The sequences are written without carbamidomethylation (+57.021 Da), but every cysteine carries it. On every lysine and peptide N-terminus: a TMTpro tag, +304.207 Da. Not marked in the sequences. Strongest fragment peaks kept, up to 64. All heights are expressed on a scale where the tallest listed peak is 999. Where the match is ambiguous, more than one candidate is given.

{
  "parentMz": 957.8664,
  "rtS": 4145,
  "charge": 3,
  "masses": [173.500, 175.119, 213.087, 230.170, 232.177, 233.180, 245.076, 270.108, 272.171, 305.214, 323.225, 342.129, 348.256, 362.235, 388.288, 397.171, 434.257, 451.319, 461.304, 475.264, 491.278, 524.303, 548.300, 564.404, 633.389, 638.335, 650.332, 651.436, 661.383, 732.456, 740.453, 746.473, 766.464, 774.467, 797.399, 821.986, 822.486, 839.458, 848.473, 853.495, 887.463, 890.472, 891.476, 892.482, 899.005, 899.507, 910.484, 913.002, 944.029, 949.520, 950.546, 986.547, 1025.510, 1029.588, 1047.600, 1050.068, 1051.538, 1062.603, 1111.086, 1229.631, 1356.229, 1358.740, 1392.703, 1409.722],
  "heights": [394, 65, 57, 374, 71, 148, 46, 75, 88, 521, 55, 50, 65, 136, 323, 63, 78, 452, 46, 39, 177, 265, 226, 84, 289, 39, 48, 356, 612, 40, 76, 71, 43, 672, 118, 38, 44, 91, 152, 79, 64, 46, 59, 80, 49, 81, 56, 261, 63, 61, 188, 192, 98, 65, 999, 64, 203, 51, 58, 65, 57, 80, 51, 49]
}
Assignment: GEGILPDGGEYKPPSDSLK 99%
Modifications: only the fixed ones; Molecular formula: C110[13C]21H210N24[15N]6O40; Precursor error: -2.6 ppm; Protein's organism: Rattus norvegicus; Measured neutral mass: 2870.577 Da; Residues the ladder does not order: P6-D7, G8-E10
Annotated peaks: 1047.600 = y7, 774.467 = b5, 661.383 = b4, 305.214 = cleaved tag, 451.319 = y1, 651.436 = y3, 633.389 = a4, 524.303 = y7²⁺, 913.002 = b12²⁺, 548.300 = b3, 986.547 = b7, 950.546 = y6, 491.278 = b2, 362.235 = b1, 564.404 = y2, 853.495 = y5, 740.453 = y8²⁺, 270.108 = int(PDG), 746.473 = a5, 1029.588 = y7-H2O, 1229.631 = b10, 397.171 = int(PPSD), 1111.086 = b16²⁺, 213.087 = int(PD), 1392.703 = b11, 822.486 = y9²⁺ M+1, 766.464 = y4, 821.986 = y9²⁺

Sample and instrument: The sample comes from Rattus norvegicus. Recorded for this sample: material: whole brain. Proteins were proteolysed with trypsin. Data were collected with HCD fragmentation on Orbitrap Fusion.